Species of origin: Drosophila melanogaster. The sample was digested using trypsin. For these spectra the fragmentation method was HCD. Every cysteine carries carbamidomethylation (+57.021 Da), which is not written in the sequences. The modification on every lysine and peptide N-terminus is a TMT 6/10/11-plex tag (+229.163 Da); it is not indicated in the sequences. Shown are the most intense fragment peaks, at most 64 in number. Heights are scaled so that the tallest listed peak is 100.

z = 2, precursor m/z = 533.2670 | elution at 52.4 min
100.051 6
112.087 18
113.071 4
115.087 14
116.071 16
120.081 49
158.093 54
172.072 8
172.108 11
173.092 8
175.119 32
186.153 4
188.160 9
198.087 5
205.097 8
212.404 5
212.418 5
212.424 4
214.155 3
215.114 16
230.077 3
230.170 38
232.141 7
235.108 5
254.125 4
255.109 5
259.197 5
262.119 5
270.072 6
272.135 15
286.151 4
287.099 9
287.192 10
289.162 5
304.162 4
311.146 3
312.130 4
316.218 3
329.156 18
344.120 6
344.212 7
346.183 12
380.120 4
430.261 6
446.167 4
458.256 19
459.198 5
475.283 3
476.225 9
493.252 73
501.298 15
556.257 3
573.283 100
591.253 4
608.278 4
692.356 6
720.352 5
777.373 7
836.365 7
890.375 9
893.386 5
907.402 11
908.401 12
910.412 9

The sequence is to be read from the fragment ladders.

The precursor has m/z 533.2670 and charge 2+, which gives a neutral mass of 1064.519 Da.

y ladder as read from the C-terminus, with water plus a proton (19.018) as the base:
y1 175.119: +156.101 = R
y2 232.141: +57.022 = G
y3 289.162: +57.021 = G
y4 346.183: +57.021 = G
y5 493.252: +147.069 = F
y6 608.278: +115.026 = D
Beyond the last y ion, up to the whole peptide (MH+): 457.25 = a gap, perhaps M + P, or N + N, after taking off the terminal +229.16

With a proton (1.007) as the starting point, the b ladder from the N-terminus reads:
b1 287.192: +286.185 = G with the terminal +229.16
b2 344.212: +57.020 = G
b3 458.256: +114.044 = N
b4 573.283: +115.027 = D
b5 720.352: +147.069 = F
b6 777.373: +57.021 = G
From the last b ion to the whole peptide (MH+ - H2O): 270.14 = a gap, perhaps N + R

GGNDFGGGR matches; calculated mass 1064.520 Da.

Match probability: 99%
Assigned peaks:
| m/z | ion |
|---|---|
| 112.087 | immonium R-NH3 |
| 120.081 | immonium F |
| 158.093 | y1-NH3 |
| 172.072 | GN internal |
| 175.119 | y1 |
| 205.097 | FG internal |
| 215.114 | y2-NH3 |
| 230.077 | ND internal |
| 230.170 | intact tag |
| 232.141 | y2 |
| 259.197 | a1 |
| 262.119 | FGG internal |
| 272.135 | y3-NH3 |
| 287.099 | GND internal |
| 287.192 | b1 |
| 289.162 | y3 |
| 316.218 | a2 |
| 329.156 | y4-NH3 |
| 344.212 | b2 |
| 346.183 | y4 |
| 430.261 | a3 |
| 458.256 | b3 |
| 476.225 | y5-NH3 |
| 493.252 | y5 |
| 556.257 | b4-NH3 |
| 573.283 | b4 |
| 591.253 | y6-NH3 |
| 608.278 | y6 |
| 692.356 | a5 |
| 720.352 | b5 |
| 777.373 | b6 |